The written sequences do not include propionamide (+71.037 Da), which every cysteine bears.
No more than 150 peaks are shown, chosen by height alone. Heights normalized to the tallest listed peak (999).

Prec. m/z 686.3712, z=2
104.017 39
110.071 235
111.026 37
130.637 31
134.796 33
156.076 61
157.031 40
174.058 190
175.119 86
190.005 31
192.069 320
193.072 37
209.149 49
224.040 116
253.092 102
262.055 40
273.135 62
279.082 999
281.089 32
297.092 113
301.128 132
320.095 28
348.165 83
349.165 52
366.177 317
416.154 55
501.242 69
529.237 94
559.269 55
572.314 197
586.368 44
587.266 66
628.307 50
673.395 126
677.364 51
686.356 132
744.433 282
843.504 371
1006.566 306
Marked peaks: imm(H) (110.071), y1 (175.119), DH internal (253.092), HY-CO internal (273.135), HY internal (301.128), b3-H2O (348.165), b3 (366.177), DHY internal (416.154), a4 (501.242), b4 (529.237), y10++ (572.314), y5 (586.368), b5 (628.307), y6 (673.395), precursor-H2O++ (677.364), y7 (744.433), y8 (843.504), y9 (1006.566)
Candidates:
- IDHYVASVNVVR: 0.99
Mass error: -2.0 ppm | Explained intensity: 52% | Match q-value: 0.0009 | Organism: Mus musculus | Order taken from the database: I1-D2, V8-V11

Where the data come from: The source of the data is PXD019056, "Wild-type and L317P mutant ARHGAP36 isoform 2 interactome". The sample originates from Mus musculus. Proteins were cut into peptides with trypsin.